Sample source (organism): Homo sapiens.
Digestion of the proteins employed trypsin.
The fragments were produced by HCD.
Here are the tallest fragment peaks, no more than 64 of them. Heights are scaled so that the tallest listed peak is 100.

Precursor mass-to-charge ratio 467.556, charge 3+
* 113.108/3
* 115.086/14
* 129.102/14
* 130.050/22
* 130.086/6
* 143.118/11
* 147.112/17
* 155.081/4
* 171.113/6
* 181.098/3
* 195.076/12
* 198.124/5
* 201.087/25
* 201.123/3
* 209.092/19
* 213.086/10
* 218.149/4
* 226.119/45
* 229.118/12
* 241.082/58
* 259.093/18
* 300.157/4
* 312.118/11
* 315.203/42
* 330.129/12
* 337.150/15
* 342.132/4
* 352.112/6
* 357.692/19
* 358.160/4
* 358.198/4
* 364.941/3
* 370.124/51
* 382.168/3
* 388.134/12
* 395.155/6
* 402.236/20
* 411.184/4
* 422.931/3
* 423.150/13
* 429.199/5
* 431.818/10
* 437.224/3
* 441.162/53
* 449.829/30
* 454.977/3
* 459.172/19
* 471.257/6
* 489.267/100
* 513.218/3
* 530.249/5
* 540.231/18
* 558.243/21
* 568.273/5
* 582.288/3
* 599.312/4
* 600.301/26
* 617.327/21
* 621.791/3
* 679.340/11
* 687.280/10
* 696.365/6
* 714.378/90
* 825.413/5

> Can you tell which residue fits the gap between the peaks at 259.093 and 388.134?
The peaks are 129.041 apart, matching glutamate (E) with residue mass 129.043.

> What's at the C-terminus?
K = lysine.

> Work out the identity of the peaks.
y1+ +K (147.112), y2+ +A (218.149), y3+ +P (315.203), y4+ +S (402.236), y5+ +S (489.267), y6+ +Q (617.327), y7+ +P (714.378), y7++ (357.692), b2+ +EE (259.093), b3+ +E (388.134), b4+ +A (459.172), b5+ +V (558.243), b6+ +E (687.280), y1-H2O+ (129.102), y1-NH3+ (130.086), y2-NH3+ (201.123), y5-H2O+ (471.257), y6-H2O+ (599.312), y6-NH3+ (600.301), y6-H2O++ (300.157), y7-H2O+ (696.365), y8-H2O+ (825.413), b2-H2O+ (241.082), b3-H2O+ (370.124), b4-H2O+ (441.162), b5-H2O+ (540.231), a5+ (530.249), int AV-CO (143.118), int AV (171.113), int PQ-CO (198.124), int EA (201.087), int PQ (226.119), int VE (229.118), int EEA-H2O (312.118), int EEA (330.129), int EEAV (429.199), int PQSSPA (568.273)

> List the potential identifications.
EEEAVEPQSSPAK
Conf.: 0.99

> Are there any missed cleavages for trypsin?
Count: 0.

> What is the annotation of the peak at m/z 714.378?
m/z 714.378 is identified as y7+, representing the last 7 residues (PQSSPAK), charge 1+.